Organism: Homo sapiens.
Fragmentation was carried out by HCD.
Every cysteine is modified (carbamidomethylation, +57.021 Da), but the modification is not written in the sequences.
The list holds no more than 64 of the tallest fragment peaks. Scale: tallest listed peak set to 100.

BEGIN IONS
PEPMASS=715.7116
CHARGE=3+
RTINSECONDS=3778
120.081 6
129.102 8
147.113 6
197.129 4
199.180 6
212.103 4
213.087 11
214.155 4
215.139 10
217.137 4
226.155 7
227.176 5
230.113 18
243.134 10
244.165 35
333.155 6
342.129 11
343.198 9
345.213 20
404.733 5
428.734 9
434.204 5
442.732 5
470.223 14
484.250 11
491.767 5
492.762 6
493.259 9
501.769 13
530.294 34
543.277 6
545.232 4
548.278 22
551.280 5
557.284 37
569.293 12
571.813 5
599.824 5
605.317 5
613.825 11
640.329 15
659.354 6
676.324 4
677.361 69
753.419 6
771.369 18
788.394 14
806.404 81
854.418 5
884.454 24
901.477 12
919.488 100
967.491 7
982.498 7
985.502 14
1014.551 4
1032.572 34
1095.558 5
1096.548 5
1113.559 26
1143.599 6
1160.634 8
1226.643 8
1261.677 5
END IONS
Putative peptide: PDEKVAMLTQILEFGQTPK
Conf.: near certain
Mods: none; Chemical formula: C96H157N23O30S; Precursor mass error: -2.7 ppm; Bond coverage: 16 of 18; From protein: Protein FAN (NSMAF, Q92636); Protein positions: 547-565; Taxon: Homo sapiens; Precursor neutral mass: 2144.113 Da; Residues whose order the peaks leave open: P1-D2, G15-Q16
Fragment matches: 120.081 -> immonium F, 129.102 -> y1-H2O, 147.113 -> y1, 197.129 -> int. LT-H2O, 199.180 -> int. IL-CO, 212.103 -> int. TQ-H2O, 213.087 -> b2, 215.139 -> int. LT, 226.155 -> y2-H2O, 227.176 -> int. IL, 230.113 -> int. TQ, 243.134 -> int. LE, 244.165 -> y2, 333.155 -> int. FGQ, 342.129 -> b3, 343.198 -> int. LTQ, 345.213 -> y3, 434.204 -> int. FGQT, 442.732 -> b8^2, 470.223 -> b4, 484.250 -> b9-H2O^2, 493.259 -> b9^2, 530.294 -> y5, 548.278 -> b10-H2O^2, 551.280 -> b5-H2O, 557.284 -> b10^2, 569.293 -> b5, 571.813 -> y10-H2O^2, 605.317 -> b11-NH3^2, 613.825 -> b11^2, 640.329 -> b6, 659.354 -> y6-H2O, 677.361 -> y6, 771.369 -> b7, 788.394 -> y7-H2O, 806.404 -> y7, 884.454 -> b8, 901.477 -> y8-H2O, 919.488 -> y8, 967.491 -> b9-H2O, 985.502 -> b9, 1014.551 -> y9-H2O, 1032.572 -> y9, 1095.558 -> b10-H2O, 1113.559 -> b10, 1143.599 -> y10-NH3, 1160.634 -> y10, 1226.643 -> b11, 1261.677 -> y11